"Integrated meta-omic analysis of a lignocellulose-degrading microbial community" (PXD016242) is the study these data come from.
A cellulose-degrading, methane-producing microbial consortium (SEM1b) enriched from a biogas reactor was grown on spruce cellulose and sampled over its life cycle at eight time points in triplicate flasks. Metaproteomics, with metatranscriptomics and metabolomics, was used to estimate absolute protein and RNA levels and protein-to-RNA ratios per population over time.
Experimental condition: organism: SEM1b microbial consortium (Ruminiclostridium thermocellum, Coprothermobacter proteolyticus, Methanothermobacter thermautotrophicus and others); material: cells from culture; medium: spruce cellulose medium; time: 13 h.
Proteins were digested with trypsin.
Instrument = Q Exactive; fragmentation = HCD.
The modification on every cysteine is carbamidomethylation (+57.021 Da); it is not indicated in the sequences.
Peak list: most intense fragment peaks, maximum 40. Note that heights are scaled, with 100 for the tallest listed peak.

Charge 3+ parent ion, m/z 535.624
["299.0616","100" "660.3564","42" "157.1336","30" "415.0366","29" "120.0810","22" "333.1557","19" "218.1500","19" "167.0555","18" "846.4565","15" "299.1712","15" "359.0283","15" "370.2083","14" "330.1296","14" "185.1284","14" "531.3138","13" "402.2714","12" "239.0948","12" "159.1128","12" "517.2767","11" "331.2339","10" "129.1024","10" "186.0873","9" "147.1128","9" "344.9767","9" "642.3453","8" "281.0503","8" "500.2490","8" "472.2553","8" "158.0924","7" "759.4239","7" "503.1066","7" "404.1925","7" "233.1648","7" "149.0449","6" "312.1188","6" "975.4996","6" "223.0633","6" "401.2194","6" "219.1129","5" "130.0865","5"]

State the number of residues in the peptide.
15 amino acid residues.

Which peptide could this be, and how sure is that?
ALNAFIESVEEALAK
Est. probability: 99%

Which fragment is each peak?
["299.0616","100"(none) "660.3564","42"(y6+) "157.1336","30"(a2+) "415.0366","29"(none) "120.0810","22"(imm F) "333.1557","19"(internal NAF) "218.1500","19"(y2+) "167.0555","18"(none) "846.4565","15"(y8+) "299.1712","15"(b3+) "359.0283","15"(none) "370.2083","14"(b4+) "330.1296","14"(internal EEA) "185.1284","14"(b2+) "531.3138","13"(y5+) "402.2714","12"(y4+) "239.0948","12"(none) "159.1128","12"(none) "517.2767","11"(b5+) "331.2339","10"(y3+) "129.1024","10"(y1-H2O+) "186.0873","9"(internal NA) "147.1128","9"(y1+) "344.9767","9"(none) "642.3453","8"(y6-H2O+) "281.0503","8"(none) "500.2490","8"(b5-NH3+) "472.2553","8"(none) "158.0924","7"(internal NA-CO) "759.4239","7"(y7+) "503.1066","7"(none) "404.1925","7"(none) "233.1648","7"(none) "149.0449","6"(none) "312.1188","6"(internal EEA-H2O) "975.4996","6"(y9+) "223.0633","6"(none) "401.2194","6"(none) "219.1129","5"(internal AF) "130.0865","5"(y1-NH3+)]

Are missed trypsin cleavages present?
It has none.

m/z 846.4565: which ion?
The peak at m/z 846.4565 is y8+: the last 8 residues (SVEEALAK), charge 1+.

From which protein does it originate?
Histone family protein DNA-binding protein (Cthe_2657, A3DIS7, Acetivibrio thermocellus), residues 24 to 38.

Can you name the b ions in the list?
b2, b3, b4 and b5.